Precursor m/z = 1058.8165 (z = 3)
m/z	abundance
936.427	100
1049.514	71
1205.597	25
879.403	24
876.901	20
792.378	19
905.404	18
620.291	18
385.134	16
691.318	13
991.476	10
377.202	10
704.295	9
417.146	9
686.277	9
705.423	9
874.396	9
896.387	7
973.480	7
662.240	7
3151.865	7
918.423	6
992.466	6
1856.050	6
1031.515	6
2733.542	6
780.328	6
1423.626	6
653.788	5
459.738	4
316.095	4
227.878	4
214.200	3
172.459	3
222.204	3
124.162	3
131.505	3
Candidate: EM[Oxidation]GTSSLGLVDTTGGPGDDYGVLGSTANETEK, very likely
Modified residues: oxidation on M2; Elemental formula: C130H208N34O56S; Calculated mass: 3173.4194 Da; Mass error: +2.6 ppm
Fragment annotation: y9 (936.427) | y10 (1049.514) | y12 (1205.597) | y8 (879.403) | y17++ (876.901) | y7 (792.378) | y18++ (905.404) | y5 (620.291) | internal-PGDD (385.134) | y6 (691.318) | b10 (991.476) | y3 (377.202) | b7-H2O (704.295) | b4-H2O (417.146) | b9-H2O (874.396) | b10-H2O (973.480) | y9-H2O (918.423) | y10-H2O (1031.515) | b3-H2O (316.095)

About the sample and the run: The sample comes from Homo sapiens. Protein digestion was performed with trypsin. Fragmentation type: HCD.